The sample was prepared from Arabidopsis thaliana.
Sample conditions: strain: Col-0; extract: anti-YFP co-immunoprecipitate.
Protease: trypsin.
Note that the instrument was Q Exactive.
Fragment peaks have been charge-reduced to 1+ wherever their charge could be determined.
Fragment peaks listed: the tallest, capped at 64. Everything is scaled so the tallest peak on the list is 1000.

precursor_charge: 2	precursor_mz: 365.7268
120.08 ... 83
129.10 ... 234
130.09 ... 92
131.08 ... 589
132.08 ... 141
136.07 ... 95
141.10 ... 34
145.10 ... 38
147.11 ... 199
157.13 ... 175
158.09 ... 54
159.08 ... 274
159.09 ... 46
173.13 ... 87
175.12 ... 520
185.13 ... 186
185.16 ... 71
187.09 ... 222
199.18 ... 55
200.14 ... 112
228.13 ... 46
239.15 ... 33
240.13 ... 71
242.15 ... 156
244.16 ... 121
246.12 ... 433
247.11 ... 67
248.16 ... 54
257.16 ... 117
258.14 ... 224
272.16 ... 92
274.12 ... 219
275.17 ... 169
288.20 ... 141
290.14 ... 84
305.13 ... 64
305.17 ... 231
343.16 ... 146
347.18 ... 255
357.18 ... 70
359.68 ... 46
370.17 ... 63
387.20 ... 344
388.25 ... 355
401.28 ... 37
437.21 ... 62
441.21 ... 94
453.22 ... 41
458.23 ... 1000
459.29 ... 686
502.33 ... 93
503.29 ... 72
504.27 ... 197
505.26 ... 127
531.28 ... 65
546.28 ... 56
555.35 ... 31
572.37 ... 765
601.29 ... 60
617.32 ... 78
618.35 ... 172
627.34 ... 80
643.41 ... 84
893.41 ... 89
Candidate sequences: {"SALALQK": "99%"}
Precursor mass error: +0.8 ppm
Measured neutral mass: 729.439 Da
Fragment assignments:
mz,ion
572.37,y5
459.29,y4
131.08,a2
388.25,y3
159.08,b2
129.10,y1-18
258.14,y2-17
147.11,y1
275.17,y2
244.16,a3
257.16,y2-18
272.16,b3
130.09,y1-17
643.41,y6
555.35,y5-17